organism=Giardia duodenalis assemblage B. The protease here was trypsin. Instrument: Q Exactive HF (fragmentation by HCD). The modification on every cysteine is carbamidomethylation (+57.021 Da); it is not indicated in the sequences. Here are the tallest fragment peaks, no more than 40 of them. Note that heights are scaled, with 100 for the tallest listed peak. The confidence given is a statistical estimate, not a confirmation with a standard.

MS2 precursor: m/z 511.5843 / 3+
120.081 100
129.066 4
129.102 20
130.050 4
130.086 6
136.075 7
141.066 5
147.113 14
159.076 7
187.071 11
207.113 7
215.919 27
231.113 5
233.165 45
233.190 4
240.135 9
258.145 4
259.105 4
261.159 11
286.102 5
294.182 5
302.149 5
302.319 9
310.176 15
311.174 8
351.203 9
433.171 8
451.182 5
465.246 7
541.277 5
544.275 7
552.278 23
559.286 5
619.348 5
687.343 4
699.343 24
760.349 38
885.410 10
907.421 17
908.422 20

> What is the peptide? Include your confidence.
EKFTAAGEFSNGFK
P(correct): 0.99
Competing matches: none

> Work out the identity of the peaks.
[(147.113, "y(1)+"), (294.182, "y(2)+"), (351.203, "y(3)+"), (465.246, "y(4)+"), (552.278, "y(5)+"), (699.343, "y(6)+"), (885.410, "y(8)+"), (258.145, "b(2)+"), (129.102, "y(1)-H2O+"), (130.086, "y(1)-NH3+"), (240.135, "b(2)-H2O+"), (559.286, "b(5)-H2O+"), (687.343, "b(7)-H2O+"), (129.066, "internal AG"), (159.076, "internal GE-CO"), (187.071, "internal GE"), (259.105, "internal SNG"), (120.081, "imm F")]

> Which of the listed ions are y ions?
y1, y2, y3, y4, y5, y6 and y8.

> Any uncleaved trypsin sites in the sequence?
The chain stayed uncut after K2, which makes 1.

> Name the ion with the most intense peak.
The peak at m/z 120.081 comes from imm F, that is, the immonium ion of phenylalanine.

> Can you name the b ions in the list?
b2.